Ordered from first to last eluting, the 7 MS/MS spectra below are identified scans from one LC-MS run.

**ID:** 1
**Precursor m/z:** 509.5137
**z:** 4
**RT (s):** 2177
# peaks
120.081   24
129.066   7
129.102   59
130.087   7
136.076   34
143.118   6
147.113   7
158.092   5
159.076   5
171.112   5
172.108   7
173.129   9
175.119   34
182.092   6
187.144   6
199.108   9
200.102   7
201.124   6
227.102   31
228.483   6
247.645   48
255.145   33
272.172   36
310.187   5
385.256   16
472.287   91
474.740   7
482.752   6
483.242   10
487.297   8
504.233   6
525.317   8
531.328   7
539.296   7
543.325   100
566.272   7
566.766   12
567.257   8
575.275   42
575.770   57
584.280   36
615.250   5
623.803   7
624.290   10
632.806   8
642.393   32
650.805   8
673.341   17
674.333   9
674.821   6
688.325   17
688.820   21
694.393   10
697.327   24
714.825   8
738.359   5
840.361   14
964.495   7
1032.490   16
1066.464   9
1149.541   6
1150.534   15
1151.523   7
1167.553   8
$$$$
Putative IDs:
1. QAKPQHFQSDPEVASLPR 99%
PTMs: none
Precursor mass error: -1.3 ppm
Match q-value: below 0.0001
Organism: Homo sapiens
Annotated peaks: 120.081: imm(F), 143.118: internal VA-CO, 158.092: y1-NH3, 159.076: internal AS, 171.112: internal VA, 172.108: a2, 173.129: internal SL-CO, 175.119: y1, 182.092: b2-H2O, 199.108: internal PE-CO, 200.102: b2, 201.124: internal SL, 227.102: internal PE, 255.145: y2-NH3, 272.172: y2, 310.187: b3-H2O, 385.256: y3, 472.287: y4, 474.740: b8-NH3²⁺, 525.317: y5-H2O, 543.325: y5, 575.275: b10-H2O²⁺, 575.770: b10-NH3²⁺, 584.280: b10²⁺, 623.803: b11-H2O²⁺, 624.290: b11-NH3²⁺, 632.806: b11²⁺, 642.393: y6, 673.341: y12²⁺, 688.325: b12-H2O²⁺, 688.820: b12-NH3²⁺, 697.327: b12²⁺, 1149.541: b10-H2O, 1150.534: b10-NH3, 1167.553: b10

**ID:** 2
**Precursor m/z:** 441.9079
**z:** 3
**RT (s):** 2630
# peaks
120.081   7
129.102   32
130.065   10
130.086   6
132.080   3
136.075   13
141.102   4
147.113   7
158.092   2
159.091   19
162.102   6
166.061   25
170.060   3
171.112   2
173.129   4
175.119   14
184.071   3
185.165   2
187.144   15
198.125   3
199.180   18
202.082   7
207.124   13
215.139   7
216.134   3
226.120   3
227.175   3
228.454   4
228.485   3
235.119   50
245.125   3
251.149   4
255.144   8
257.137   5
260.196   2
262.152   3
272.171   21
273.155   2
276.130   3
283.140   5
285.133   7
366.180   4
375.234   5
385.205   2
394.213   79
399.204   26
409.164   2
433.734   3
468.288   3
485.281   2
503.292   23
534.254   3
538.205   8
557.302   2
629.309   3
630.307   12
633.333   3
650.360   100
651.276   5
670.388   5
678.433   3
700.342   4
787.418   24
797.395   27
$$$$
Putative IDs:
1. LLGGSVPACHELK 90%
PTMs: none
Precursor mass error: +0.2 ppm
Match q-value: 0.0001
Organism: Homo sapiens
Annotated peaks: 129.102: y1-H2O, 130.086: y1-NH3, 147.113: y1, 199.180: a2, 227.175: b2, 260.196: y2, 399.204: y7²⁺, 629.309: y5, 700.342: y6, 797.395: y7

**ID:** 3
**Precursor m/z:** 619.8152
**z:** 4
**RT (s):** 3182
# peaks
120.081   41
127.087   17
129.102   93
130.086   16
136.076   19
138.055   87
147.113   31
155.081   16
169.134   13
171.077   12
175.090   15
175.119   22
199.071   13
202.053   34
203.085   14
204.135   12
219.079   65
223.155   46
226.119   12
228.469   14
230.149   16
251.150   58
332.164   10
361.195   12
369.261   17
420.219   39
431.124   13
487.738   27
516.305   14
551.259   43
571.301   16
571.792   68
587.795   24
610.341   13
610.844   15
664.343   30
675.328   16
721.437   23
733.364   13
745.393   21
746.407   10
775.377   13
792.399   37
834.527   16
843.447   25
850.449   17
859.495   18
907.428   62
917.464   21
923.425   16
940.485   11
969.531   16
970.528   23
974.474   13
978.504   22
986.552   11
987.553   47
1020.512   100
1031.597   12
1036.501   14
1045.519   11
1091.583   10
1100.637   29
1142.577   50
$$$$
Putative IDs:
1. ESECITKPVSFLPQNKEEIER 90%
PTMs: none
Precursor mass error: +0.1 ppm
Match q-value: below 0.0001
Organism: Homo sapiens
Annotated peaks: 120.081: imm(F), 175.119: y1, 199.071: b2-H2O, 431.124: b4-H2O, 571.792: y9²⁺, 675.328: y5, 745.393: y12²⁺, 843.447: y14²⁺, 917.464: y7, 1045.519: y8, 1142.577: y9
Probably mixed in: AM[Oxidation]LDQLMGTSR [z=2] - 219.079: b2, 332.164: b3, 420.219: y4, 551.259: y5, 664.343: y6, 792.399: y7, 907.428: y8, 1020.512: y9

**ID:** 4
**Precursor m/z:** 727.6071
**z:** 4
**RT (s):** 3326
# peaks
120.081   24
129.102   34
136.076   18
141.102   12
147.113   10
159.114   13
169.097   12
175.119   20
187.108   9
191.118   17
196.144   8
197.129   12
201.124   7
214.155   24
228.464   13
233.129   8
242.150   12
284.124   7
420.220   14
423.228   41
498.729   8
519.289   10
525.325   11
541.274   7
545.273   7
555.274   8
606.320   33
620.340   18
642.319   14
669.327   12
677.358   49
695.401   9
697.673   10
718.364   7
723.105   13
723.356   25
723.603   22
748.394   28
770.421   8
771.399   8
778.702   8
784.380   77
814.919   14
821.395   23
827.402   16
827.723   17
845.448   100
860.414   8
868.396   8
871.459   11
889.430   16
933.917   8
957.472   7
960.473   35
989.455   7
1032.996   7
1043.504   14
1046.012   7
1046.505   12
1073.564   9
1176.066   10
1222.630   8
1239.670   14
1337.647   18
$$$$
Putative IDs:
1. QLSVEPYSQEEAERAAGMGSYVPPRR 90%
PTMs: none
Precursor mass error: +0.4 ppm
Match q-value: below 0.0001
Organism: Homo sapiens
Annotated peaks: 136.076: imm(Y), 175.119: y1, 214.155: a2, 242.150: b2, 525.325: y4, 697.673: y19³⁺, 723.105: p-H2O⁴⁺, 723.356: p-NH3⁴⁺, 723.603: p-NH3⁴⁺ 13C, 784.380: y21³⁺, 827.402: y22³⁺, 860.414: y23³⁺, 889.430: y24³⁺, 1046.012: y19²⁺, 1046.505: y19²⁺ 13C, 1176.066: y21²⁺

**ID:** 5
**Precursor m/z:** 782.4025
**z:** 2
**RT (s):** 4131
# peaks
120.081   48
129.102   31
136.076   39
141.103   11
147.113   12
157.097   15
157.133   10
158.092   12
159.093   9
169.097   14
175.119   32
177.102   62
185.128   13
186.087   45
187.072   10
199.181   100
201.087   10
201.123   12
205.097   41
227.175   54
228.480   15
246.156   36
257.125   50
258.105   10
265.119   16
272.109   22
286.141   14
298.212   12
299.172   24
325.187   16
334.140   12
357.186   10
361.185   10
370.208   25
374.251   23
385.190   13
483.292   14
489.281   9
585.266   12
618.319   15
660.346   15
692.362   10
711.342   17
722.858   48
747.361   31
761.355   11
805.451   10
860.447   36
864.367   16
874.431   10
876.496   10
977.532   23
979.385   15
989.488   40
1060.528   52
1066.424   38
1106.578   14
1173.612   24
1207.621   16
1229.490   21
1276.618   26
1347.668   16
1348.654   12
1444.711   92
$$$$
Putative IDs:
1. VGEATETALTCLVEK 90%
PTMs: none
Precursor mass error: +2.7 ppm
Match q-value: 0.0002
Annotated peaks: 129.102: a2, 147.113: y1, 157.097: b2, 286.141: b3, 692.362: y6, 805.451: y7, 876.496: y8, 977.532: y9, 1106.578: y10, 1207.621: y11
Probably mixed in: IIANALSSEPACLAEIEEDKAR [z=3] - 175.119: y1, 227.175: b2, 246.156: y2, 298.212: b3, 374.251: y3, 483.292: b5, 489.281: y4, 618.319: y5, 747.361: y6, 860.447: y7, 989.488: y8, 1060.528: y9, 1173.612: y10, 1276.618: y11, 1444.711: y13

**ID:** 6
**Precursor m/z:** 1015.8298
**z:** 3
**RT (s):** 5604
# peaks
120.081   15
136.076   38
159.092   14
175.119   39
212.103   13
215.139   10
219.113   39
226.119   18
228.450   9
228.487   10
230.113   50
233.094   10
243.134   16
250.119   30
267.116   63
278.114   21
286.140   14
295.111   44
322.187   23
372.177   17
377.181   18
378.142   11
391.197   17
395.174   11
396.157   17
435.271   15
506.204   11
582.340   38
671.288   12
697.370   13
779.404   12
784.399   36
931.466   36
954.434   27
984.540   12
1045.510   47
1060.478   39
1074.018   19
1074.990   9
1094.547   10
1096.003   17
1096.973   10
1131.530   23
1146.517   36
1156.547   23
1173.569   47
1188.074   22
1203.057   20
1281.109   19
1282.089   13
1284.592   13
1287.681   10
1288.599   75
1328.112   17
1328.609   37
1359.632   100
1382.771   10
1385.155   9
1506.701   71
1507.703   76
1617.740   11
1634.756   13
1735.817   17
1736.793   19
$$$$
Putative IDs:
1. LEELWLDGNSLCDTFRDQSTYISAIR 90%
PTMs: none
Precursor mass error: +4.1 ppm
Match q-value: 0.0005
Organism: Homo sapiens
Annotated peaks: 120.081: imm(F), 136.076: imm(Y), 159.092: imm(W), 175.119: y1, 215.139: a2, 243.134: b2, 372.177: b3, 779.404: y13²⁺, 1045.510: y18²⁺, 1074.018: y19²⁺, 1131.530: y20²⁺, 1188.074: y21²⁺, 1281.109: y22²⁺, 1736.793: b15
Probably mixed in: YMTQFADQNFSDFLFR [z=2] - 295.111: b2, 322.187: y2, 396.157: b3, 435.271: y3, 582.340: y4, 671.288: b5, 697.370: y5, 784.399: y6, 931.466: y7, 1173.569: y9, 1288.599: y10, 1359.632: y11, 1506.701: y12, 1634.756: y13, 1735.817: y14

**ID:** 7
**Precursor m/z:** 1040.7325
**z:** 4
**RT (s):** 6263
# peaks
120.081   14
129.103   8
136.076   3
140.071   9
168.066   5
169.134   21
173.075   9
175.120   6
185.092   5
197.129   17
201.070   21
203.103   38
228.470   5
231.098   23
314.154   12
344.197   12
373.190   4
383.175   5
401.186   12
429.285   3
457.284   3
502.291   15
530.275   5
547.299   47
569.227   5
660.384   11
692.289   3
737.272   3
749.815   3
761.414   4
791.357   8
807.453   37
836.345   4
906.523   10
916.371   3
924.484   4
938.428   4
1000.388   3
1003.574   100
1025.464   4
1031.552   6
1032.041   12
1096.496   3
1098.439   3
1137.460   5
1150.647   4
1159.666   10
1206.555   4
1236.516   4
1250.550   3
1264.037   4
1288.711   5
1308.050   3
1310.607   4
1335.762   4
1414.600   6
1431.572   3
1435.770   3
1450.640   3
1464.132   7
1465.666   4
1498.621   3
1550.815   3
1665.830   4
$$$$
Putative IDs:
1. TEPCLSPEDEEHVFDAFDASFKDDFEGVPVFIPFQR 90%
PTMs: none
Precursor mass error: +4.2 ppm
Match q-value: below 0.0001
Organism: Homo sapiens
Annotated peaks: 120.081: imm(F), 169.134: internal VP-CO, 173.075: internal PC-CO, 175.120: y1, 185.092: internal SP, 197.129: internal VP, 201.070: internal PC, 203.103: a2, 231.098: b2, 314.154: internal PCL, 344.197: internal PVF, 373.190: internal PFQ, 401.186: internal PCLS, 457.284: internal PVFI, 502.291: y8²⁺, 530.275: y4-NH3, 547.299: y4, 660.384: y5, 737.272: internal PEDEEH, 807.453: y6, 906.523: y7, 1003.574: y8, 1159.666: y10, 1288.711: y11, 1310.607: y34³⁺, 1435.770: y12, 1550.815: y13, 1665.830: y14

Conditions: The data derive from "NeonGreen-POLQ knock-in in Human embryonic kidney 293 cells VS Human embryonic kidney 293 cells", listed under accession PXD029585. Organism of origin: Homo sapiens. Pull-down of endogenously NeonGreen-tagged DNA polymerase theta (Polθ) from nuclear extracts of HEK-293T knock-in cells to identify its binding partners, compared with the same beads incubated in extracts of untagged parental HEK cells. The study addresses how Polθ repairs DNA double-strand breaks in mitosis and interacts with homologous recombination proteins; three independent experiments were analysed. Experimental condition: strain: HEK-293T; material: nuclear extract; extract: mNeonGreen-Trap immunoprecipitation. Protein digestion was performed with trypsin. Acquisition details: instrument Orbitrap Exploris 480, fragmentation HCD.